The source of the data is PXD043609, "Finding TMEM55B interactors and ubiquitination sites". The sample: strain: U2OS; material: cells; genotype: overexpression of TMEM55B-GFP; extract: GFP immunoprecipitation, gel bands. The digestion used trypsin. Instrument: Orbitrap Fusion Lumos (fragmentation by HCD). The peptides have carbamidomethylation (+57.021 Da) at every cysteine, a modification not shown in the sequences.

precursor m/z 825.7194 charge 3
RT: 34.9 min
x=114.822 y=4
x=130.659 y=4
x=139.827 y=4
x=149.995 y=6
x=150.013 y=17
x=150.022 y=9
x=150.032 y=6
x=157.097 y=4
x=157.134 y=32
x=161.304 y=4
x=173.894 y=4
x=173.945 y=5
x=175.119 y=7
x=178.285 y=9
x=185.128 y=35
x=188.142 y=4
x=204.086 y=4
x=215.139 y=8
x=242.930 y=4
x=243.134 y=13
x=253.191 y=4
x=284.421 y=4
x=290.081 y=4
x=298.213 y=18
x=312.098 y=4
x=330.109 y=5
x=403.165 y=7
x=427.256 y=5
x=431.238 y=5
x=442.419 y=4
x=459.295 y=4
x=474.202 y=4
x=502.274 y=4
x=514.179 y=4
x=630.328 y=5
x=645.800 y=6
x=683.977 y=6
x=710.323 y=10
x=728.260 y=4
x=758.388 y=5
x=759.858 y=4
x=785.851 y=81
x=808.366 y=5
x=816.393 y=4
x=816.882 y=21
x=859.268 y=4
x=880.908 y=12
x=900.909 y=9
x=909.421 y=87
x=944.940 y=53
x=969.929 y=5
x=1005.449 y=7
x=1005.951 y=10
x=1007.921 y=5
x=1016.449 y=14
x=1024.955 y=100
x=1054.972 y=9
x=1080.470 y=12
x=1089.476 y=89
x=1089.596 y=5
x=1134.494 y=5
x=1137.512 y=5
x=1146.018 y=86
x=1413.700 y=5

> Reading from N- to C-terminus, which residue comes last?
Arginine, written R.

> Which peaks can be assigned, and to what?
ion	m/z
y1+	175.119
y3+	431.238
y4+	502.274
y5+	630.328
y6+	758.388
y8+	1005.449
y9+	1134.494
y10++	645.800
y11++	710.323
y12++	759.858
y13++	816.882
y14++	880.908
y15++	909.421
y16++	944.940
y17++	1024.955
y18++	1089.476
y19++	1146.018
b2+	185.128
b3+	298.213
b4+	427.256
y13-NH3++	808.366
y15-NH3++	900.909
y17-NH3++	1016.449
y18-H2O++	1080.470
y19-NH3++	1137.512
a2+	157.134
internal-LE-CO	215.139
internal-LE	243.134
internal-EC	290.081
internal-LEC	403.165
internal-LECA	474.202

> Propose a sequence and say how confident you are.
AILECAGQNVERECSQQAQQR
How sure: 99%

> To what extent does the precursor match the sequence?
The theoretical value, m/z 825.7203, yields a relative error of -1.1 ppm.